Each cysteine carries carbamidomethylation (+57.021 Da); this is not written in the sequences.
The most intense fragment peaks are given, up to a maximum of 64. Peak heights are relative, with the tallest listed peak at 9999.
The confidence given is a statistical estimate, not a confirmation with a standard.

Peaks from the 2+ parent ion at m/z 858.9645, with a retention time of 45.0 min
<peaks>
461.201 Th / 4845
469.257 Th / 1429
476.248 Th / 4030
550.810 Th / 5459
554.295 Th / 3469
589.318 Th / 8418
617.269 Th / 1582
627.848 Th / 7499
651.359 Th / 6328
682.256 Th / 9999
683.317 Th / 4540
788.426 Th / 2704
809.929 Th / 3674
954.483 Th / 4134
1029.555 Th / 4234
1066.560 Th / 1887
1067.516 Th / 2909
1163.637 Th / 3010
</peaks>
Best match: VGAEFLAQHLPPGQPR (confidence 90%)
PTMs: none; Theoretical neutral mass: 1715.9107 Da; Error: +2.2 ppm; Bond coverage: 4 of 15; Protein: Aspartate aminotransferase (CHLRE_09g387726v5, A8J129); Organism: Chlamydomonas reinhardtii; Residues whose order the peaks leave open: V1-L6, Q8-L10, P12-R16
Fragment matches: y10++ = 550.81 | y5 = 554.30 | y6 = 651.36 | y9 = 1029.56 | b10 = 1066.56 | b11 = 1163.64

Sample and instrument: Organism of origin: Chlamydomonas reinhardtii. The sample: material: purified mitochondria; extract: immunoprecipitation eluate. Proteolytic enzyme: trypsin. Measured on Q Exactive.